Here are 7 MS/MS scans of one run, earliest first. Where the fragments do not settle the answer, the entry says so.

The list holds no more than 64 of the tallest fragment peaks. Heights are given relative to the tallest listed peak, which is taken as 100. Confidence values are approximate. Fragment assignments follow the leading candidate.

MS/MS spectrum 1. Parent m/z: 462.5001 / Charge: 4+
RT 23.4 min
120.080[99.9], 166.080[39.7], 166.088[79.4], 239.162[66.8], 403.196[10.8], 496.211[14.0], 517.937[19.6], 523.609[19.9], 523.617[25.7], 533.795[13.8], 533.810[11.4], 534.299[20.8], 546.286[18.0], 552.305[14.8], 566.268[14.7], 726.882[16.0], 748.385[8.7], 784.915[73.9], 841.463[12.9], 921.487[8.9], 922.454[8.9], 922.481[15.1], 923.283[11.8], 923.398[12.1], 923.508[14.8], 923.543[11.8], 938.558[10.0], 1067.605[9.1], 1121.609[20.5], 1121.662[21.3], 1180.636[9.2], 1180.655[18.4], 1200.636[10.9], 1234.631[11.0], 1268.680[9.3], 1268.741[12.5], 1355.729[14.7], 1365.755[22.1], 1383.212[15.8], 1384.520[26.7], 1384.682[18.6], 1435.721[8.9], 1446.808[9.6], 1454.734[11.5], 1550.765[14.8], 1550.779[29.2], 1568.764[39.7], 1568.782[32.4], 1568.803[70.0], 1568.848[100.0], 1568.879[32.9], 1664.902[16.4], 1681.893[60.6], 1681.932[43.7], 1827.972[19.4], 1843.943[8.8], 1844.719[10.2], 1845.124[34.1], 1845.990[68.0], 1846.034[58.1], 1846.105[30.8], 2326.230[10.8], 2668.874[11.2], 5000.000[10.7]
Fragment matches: 166.088 -> y1 | 566.268 -> b5 | 922.481 -> b8 | 1121.609 -> b10 | 1268.680 -> b11 | 1355.729 -> b12 | 1568.803 -> b14 | 784.915 -> b14++ | 523.609 -> b14+++ | 1681.893 -> b15 | 841.463 -> b15++ | 552.305 -> b10-H2O++ | 1550.779 -> b14-H2O | 1664.902 -> b15-NH3 | 120.080 -> imm. F
Hits:
1. AEEHVRVTKAFSVNIF | 0.90
Modified residues: none
Calculated mass: 1845.9737 Da
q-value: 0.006
Residues whose order the peaks leave open: A1-V5, R6-T8, K9-A10, V13-N14

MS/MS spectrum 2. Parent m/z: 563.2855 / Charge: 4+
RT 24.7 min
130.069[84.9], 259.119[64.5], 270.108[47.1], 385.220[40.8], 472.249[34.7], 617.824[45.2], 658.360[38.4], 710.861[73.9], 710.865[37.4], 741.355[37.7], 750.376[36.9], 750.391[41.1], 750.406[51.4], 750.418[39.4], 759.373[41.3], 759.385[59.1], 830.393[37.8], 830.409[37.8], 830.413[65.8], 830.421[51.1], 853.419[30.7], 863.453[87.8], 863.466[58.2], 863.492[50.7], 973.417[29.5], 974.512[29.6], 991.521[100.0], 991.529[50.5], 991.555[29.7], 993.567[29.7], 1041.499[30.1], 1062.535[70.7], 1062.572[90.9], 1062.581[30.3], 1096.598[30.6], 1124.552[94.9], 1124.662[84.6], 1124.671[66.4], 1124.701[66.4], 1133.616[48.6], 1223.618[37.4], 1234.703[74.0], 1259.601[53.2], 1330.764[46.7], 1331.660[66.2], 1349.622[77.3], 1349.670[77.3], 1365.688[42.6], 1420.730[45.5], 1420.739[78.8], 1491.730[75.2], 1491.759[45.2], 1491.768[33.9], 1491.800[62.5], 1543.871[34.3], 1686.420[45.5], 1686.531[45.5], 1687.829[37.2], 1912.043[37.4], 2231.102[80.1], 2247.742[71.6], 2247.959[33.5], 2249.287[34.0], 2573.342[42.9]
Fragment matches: 750.391 -> y6 | 863.466 -> y7 | 991.529 -> y8 | 1062.572 -> y9 | 1133.616 -> y10 | 617.824 -> y11++ | 1349.670 -> y12 | 1420.730 -> y13 | 710.865 -> y13++ | 1491.759 -> y14 | 385.220 -> b3 | 472.249 -> b4 | 759.373 -> b6 | 830.413 -> b7 | 1259.601 -> b12 | 974.512 -> y8-NH3 | 1331.660 -> y12-H2O | 741.355 -> b6-H2O
Hits:
1. DLRSWTAADTAAQISKRKCE | 0.99
Modified residues: none
Calculated mass: 2249.1223 Da
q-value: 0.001
Residues whose order the peaks leave open: D1-R3, W5-T6, S15-E20

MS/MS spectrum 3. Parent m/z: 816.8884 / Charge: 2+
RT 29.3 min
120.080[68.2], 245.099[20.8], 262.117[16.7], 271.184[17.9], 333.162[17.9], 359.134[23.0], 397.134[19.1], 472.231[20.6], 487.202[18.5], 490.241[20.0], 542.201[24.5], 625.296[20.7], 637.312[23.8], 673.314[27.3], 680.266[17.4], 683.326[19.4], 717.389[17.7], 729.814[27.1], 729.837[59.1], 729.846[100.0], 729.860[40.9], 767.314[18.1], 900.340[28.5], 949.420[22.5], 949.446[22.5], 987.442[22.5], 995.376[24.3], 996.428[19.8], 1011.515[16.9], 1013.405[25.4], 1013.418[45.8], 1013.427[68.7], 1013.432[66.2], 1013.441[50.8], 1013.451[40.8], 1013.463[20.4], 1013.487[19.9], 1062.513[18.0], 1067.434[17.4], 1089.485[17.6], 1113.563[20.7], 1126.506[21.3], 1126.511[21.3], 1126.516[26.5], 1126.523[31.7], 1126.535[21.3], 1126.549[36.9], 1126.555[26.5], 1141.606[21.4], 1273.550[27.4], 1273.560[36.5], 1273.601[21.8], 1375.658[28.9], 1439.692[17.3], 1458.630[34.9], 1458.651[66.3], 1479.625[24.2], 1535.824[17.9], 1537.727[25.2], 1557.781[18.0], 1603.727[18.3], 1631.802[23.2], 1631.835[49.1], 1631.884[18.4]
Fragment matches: 472.231 -> b4 | 683.326 -> b6 | 1013.432 -> b9 | 1126.523 -> b10 | 1273.601 -> b11 | 1458.651 -> b13 | 490.241 -> y5-NH3 | 949.446 -> b9-CH4SO | 996.428 -> b9-NH3 | 120.080 -> imm. F
Hits:
1. IPM[Oxidation]NPNTNDLFNAVG | 0.90
Modified residues: oxidation on M3
Calculated mass: 1631.7614 Da
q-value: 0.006
Residues whose order the peaks leave open: I1-N4, P5-N6, T7-D9, N12-A13, V14-G15

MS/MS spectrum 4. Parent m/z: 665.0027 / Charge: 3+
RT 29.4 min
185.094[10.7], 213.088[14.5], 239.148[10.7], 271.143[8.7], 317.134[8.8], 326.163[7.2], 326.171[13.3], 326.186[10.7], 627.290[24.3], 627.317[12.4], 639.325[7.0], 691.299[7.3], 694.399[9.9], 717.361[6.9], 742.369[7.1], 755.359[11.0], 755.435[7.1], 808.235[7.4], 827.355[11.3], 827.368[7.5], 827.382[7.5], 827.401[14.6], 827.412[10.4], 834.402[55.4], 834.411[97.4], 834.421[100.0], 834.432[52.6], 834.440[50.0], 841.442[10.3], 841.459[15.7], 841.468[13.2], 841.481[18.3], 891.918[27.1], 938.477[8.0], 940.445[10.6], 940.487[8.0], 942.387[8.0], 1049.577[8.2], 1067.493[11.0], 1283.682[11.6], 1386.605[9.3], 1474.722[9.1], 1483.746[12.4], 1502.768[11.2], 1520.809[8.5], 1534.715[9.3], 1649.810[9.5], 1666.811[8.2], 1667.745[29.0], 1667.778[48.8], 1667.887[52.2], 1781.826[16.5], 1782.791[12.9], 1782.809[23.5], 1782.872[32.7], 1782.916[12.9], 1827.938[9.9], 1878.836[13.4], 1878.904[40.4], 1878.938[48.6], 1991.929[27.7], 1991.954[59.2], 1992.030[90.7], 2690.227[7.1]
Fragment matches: 841.459 -> y7 | 1483.746 -> y12 | 742.369 -> y12++ | 834.421 -> y14++ | 1782.872 -> y15 | 891.918 -> y15++ | 940.445 -> y16++ | 326.171 -> b3 | 627.290 -> b11++ | 1827.938 -> b16 | 938.477 -> y8-H2O | 1649.810 -> y14-H2O | 827.412 -> b14-H2O++
Hits:
1. LPDPSGQWRDTRVYGVF | 0.90
Modified residues: none
Calculated mass: 1991.9854 Da
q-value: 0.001
Residues whose order the peaks leave open: P4-S5, G6-D10, R12-V16

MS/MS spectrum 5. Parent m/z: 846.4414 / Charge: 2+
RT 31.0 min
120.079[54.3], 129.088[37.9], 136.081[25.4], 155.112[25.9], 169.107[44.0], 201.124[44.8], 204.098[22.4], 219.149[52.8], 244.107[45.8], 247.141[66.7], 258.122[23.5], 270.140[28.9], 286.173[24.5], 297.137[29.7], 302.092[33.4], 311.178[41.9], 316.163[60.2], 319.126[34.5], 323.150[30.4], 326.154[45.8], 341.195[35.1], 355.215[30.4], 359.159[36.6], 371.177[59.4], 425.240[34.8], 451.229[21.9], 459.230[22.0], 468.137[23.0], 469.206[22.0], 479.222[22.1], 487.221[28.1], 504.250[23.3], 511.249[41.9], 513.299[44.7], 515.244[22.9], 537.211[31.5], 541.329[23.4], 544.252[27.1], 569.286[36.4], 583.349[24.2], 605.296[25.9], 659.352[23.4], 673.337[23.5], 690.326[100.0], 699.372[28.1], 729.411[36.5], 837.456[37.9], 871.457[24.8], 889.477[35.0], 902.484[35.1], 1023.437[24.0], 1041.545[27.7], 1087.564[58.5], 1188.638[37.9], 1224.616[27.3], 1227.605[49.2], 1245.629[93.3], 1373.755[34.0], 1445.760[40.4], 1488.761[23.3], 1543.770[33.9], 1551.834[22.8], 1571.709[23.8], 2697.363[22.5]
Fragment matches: 204.098 -> y2 | 319.126 -> y3 | 690.326 -> y6 | 902.484 -> y8 | 1087.564 -> y10 | 1245.629 -> y12 | 1445.760 -> y14 | 247.141 -> b2 | 889.477 -> b9 | 1373.755 -> b13 | 1488.761 -> b14 | 1227.605 -> y12-H2O | 316.163 -> b3-H2O | 871.457 -> b9-H2O | 219.149 -> a2 | 120.079 -> imm. F
Hits:
1. VFSLGTGQVIKGWDQG | 0.99
Modified residues: none
Calculated mass: 1690.8679 Da
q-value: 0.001
Residues whose order the peaks leave open: V1-F2, S3-L4, G5-T6, G7-Q8, K11-W13, Q15-G16

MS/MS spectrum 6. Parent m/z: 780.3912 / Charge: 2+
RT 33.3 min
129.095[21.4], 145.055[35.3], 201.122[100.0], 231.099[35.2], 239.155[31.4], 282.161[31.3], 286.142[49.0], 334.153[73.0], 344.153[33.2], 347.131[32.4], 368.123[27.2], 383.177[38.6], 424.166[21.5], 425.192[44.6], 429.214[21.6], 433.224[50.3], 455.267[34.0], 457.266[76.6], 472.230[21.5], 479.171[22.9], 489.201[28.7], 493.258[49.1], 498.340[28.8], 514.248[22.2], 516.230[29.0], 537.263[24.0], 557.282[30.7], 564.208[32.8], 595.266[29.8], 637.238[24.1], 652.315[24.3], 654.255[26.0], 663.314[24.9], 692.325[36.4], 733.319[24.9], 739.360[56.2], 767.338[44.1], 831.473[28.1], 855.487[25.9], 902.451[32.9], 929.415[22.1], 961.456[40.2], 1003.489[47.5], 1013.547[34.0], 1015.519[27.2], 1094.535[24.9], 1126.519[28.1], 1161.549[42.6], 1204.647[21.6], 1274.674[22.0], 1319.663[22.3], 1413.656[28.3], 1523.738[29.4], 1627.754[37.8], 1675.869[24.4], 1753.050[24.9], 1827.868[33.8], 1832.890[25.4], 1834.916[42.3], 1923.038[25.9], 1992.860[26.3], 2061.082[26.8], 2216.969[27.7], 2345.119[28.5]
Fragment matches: 902.451 -> y8 | 1003.489 -> y9 | 1161.549 -> y11 | 286.142 -> b3 | 557.282 -> b6 | 1413.656 -> b14
Hits:
1. GIDLGTTYSCVGVFK | 0.65

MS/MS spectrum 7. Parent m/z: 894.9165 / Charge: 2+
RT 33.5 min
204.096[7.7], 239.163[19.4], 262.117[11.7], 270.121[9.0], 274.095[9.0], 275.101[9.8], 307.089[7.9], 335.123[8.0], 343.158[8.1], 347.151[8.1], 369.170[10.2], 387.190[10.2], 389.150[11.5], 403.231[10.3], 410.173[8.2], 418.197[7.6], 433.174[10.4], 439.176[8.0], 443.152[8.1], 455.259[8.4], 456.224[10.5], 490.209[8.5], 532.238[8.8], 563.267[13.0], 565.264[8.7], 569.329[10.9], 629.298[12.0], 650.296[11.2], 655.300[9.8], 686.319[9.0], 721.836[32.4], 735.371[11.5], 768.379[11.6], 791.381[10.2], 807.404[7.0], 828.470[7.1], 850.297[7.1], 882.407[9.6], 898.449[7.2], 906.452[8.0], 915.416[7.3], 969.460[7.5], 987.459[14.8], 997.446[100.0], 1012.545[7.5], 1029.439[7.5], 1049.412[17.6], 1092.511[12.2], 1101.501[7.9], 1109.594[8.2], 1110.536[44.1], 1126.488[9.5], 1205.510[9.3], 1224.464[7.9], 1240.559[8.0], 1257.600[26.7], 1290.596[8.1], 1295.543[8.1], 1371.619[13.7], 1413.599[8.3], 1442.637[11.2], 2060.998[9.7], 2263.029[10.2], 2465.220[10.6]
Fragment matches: 347.151 -> y4 | 418.197 -> y5 | 532.238 -> y6 | 456.224 -> b4 | 768.379 -> b7 | 882.407 -> b8 | 997.446 -> b9 | 1110.536 -> b10 | 1257.600 -> b11 | 1371.619 -> b12 | 650.296 -> b6-NH3 | 1092.511 -> b10-H2O | 1240.559 -> b11-NH3
Hits:
1. IPMNPNTNDLFNAVGDG | 0.98
Modified residues: none
Calculated mass: 1787.8148 Da
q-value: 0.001
Residues whose order the peaks leave open: I1-N4, P5-T7, V14-G17

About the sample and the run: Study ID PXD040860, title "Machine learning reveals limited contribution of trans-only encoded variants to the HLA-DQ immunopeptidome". Sample species: Homo sapiens. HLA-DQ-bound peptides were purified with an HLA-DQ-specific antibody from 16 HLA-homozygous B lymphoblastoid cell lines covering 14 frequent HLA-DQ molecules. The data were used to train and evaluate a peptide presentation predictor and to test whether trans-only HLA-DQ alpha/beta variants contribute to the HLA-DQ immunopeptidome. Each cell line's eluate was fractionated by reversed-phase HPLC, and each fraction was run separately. The sample: run type: fraction series; strain: IHW09052; material: HLA-homozygous B lymphoblastoid cells; medium: RPMI with 15% fetal bovine serum and sodium pyruvate; extract: HLA-DQ-bound peptides (SPVL3 antibody affinity eluate); fraction: RP-HPLC fraction 23. Enzyme: none (no digestion step). Instrument of acquisition: TripleTOF 5600.